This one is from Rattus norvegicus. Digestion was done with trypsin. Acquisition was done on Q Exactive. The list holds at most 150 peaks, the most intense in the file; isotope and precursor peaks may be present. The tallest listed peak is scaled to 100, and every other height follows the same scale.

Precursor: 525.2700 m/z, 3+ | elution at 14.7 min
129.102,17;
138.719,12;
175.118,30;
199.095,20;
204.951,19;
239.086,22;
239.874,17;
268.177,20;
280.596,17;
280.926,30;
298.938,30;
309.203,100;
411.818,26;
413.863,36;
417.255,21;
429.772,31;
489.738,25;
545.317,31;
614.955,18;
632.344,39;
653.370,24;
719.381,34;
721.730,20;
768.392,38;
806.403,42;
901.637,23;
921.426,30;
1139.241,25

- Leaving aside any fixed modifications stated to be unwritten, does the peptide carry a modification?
  Negative.

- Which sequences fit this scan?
  KRPAAEDSSSQNKR
ID confidence: 99%
Other contenders: none

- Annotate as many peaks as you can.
  y1+ = 175.118; y3+ = 417.255; y4+ = 545.317; y5+ = 632.344; y6+ = 719.381; y7+ = 806.403; y8+ = 921.426; b6+ = 653.370; b7+ = 768.392; b2-NH3+ = 268.177